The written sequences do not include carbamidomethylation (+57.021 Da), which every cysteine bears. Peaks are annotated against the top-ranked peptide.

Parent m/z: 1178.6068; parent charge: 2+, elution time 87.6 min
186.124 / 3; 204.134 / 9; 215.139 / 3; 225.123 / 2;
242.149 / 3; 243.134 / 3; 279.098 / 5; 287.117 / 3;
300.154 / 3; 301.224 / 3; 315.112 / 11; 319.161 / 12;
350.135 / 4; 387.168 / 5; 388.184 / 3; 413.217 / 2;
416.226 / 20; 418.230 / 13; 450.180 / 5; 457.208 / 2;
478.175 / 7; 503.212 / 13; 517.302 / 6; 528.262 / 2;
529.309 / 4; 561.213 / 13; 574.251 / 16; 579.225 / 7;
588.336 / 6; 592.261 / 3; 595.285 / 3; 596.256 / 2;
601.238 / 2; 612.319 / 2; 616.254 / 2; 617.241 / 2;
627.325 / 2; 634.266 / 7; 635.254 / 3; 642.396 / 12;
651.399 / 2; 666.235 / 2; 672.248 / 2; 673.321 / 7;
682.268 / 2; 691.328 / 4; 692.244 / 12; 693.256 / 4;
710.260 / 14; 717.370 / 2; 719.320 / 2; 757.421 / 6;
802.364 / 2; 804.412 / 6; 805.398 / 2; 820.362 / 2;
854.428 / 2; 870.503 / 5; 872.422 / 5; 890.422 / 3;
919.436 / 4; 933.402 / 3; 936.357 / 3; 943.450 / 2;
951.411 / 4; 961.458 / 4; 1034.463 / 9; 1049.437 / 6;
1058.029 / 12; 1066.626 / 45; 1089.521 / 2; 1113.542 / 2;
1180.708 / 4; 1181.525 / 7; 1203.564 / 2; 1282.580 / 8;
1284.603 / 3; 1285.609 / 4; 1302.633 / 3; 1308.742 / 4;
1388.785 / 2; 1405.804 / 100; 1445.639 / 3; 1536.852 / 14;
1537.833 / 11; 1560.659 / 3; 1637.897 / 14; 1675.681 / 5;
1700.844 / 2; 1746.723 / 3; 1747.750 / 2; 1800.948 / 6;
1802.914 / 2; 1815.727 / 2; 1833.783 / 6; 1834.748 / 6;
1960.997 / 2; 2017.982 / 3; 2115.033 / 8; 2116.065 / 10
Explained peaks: 215.139 internal EI-CO; 225.123 b2-NH3+; 242.149 b2+; 243.134 internal EI; 315.112 internal PGC; 416.226 y4+; 478.175 internal PGCY; 529.309 y5+; 579.225 internal PGCYT; 642.396 y6+; 710.260 internal PGCYTM; 719.320 b6+; 757.421 y7+; 802.364 b7-H2O+; 820.362 b7+; 870.503 y8+; 933.402 b8-H2O+; 951.411 b8+; 1058.029 y19++; 1066.626 y10+; 1113.542 y20-NH3++; 1308.742 y12+; 1388.785 y13-NH3+; 1405.804 y13+; 1536.852 y14+; 1637.897 y15+; 1800.948 y16+; 1960.997 y17+; 2017.982 y18+; 2115.033 y19+
Rank 1: LQPGCYTMPEIPVIDLLPGSR
Assignment confidence: 0.99
PTMs: only the fixed ones | Formula: C105H170N26O31S2 | Precursor mass error: +1.0 ppm | Backbone bonds with an ion: 14 of 20 | Protein: Meso-diaminopimelate D-dehydrogenase (PBR_1759, D8DYD8) | Taxon: Segatella baroniae

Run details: The origin of the sample is Segatella baroniae B14. Sample details: strain: B14; material: cells; medium: M2-B. Enzyme used for proteolysis: trypsin. Instrument and fragmentation method: Q Exactive HF, HCD.